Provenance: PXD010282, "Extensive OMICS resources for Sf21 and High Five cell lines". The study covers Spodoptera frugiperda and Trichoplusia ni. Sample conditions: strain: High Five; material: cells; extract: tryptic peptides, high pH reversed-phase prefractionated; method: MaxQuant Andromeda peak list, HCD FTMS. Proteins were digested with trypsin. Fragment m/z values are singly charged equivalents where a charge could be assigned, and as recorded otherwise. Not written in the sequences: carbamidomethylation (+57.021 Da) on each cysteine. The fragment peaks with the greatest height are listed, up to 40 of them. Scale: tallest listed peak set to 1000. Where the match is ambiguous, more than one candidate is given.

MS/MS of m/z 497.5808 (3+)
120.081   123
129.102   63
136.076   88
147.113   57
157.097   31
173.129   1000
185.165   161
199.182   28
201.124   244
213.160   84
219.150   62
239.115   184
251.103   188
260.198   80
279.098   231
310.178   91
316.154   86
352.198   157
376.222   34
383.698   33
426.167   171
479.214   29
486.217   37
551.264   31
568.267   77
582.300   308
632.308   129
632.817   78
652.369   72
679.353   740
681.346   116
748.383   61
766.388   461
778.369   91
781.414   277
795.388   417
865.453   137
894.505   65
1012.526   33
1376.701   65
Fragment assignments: 147.11 [y1+ +K], 582.30 [y5+], 679.35 [y6+ +P], 766.39 [y7+ +S], 383.70 [y7++], 865.45 [y8+ +V], 1012.53 [y9+ +F], 201.12 [b2+ +TV], 316.15 [b3+ +D], 479.21 [b4+ +Y], 129.10 [y1-H2O+], 748.38 [y7-H2O+], 173.13 [a2+], 251.10 [internal-DY-CO], 279.10 [internal-DY], 426.17 [internal-DYF], 120.08 [immonium F], 136.08 [immonium Y]
Proposed sequence: TVDYFVSPPNSHK
Confidence in the match: near certain
Modified residues: none | Bond coverage: 8 of 12 | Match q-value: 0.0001 | Species: Trichoplusia ni | Precursor neutral mass: 1489.721 Da